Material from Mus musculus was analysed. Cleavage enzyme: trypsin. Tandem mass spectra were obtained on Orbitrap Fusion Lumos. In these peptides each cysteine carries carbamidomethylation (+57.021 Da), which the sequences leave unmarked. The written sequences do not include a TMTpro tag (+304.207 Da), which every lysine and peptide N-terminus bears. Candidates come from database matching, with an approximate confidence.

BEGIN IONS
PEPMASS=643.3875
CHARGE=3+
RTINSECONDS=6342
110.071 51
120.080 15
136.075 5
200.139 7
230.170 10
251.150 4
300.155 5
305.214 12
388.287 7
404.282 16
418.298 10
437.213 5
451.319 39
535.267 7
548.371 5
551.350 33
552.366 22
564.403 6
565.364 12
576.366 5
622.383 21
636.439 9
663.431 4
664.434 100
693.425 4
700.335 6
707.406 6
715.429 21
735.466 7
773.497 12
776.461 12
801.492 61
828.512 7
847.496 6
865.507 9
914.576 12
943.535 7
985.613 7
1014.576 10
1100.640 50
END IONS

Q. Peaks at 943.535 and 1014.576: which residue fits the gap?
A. The difference is 71.041, which corresponds to alanine (A), residue mass 71.037.

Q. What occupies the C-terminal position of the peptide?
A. Lysine (K).

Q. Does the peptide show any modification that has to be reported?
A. Nope.

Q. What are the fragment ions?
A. 664.434 [b3], 801.492 [b4], 110.071 [imm(H)], 1100.640 [b7], 451.319 [y1], 551.350 [b2], 552.366 [y2], 715.429 [y3], 404.282 [b1], 120.080 [imm(F)], 305.214 [intact tag], 773.497 [a4], 914.576 [b5], 1014.576 [y6], 636.439 [a3], 985.613 [b6], 943.535 [y5], 828.512 [y4], 136.075 [imm(Y)], 437.213 [HLAD internal], 300.155 [LAD internal], 251.150 [LH internal]

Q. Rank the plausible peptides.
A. VFLHLADIYTK (confident)